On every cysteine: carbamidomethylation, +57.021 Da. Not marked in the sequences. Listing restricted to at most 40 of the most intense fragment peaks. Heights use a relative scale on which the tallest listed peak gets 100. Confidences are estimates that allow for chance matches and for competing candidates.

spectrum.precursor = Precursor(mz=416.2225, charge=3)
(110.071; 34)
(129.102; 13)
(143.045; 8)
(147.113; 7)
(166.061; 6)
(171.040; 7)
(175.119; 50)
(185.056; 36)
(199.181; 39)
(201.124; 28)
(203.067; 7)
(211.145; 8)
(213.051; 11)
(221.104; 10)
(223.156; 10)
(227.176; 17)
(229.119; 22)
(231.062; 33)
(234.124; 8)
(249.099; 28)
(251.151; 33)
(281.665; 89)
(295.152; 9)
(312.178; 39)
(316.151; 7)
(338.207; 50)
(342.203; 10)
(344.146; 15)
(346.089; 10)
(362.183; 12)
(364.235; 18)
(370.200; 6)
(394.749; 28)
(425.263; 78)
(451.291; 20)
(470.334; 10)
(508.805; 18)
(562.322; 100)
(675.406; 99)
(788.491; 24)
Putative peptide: DN[Deamidated]DLILHLHR, probability 0.98
Modified residues: deamidation on N2
Chemical formula: C54H87N17O17
Error: -0.7 ppm
Cleavages seen: 8 of 9
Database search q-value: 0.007
Order taken from the database: D1-N2
Marked peaks: 110.071 = imm H; 175.119 = y1; 199.181 = int(LI-CO); 201.124 = int(DL-CO); 203.067 = a2; 213.051 = b2-H2O; 223.156 = int(LH-CO); 227.176 = int(LI); 229.119 = int(DL); 231.062 = b2; 251.151 = int(LH); 281.665 = y4^2; 295.152 = y2-NH3; 312.178 = y2; 338.207 = y5^2; 342.203 = int(DLI); 344.146 = int(N[Deamidated]DL); 346.089 = b3; 364.235 = int(ILH); 394.749 = y6^2; 425.263 = y3; 451.291 = y7^2; 508.805 = y8^2; 562.322 = y4; 675.406 = y5; 788.491 = y6

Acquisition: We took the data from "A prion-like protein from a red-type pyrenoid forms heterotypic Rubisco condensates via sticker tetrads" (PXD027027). Derived from Phaeodactylum tricornutum CCAP 1055/1. Recorded for this sample: strain: CCAP 1055/1; material: cells, soluble lysate fraction; extract: anti-Rubisco co-immunoprecipitation. The protease here was trypsin. The instrument was Q Exactive, and the fragmentation method was HCD.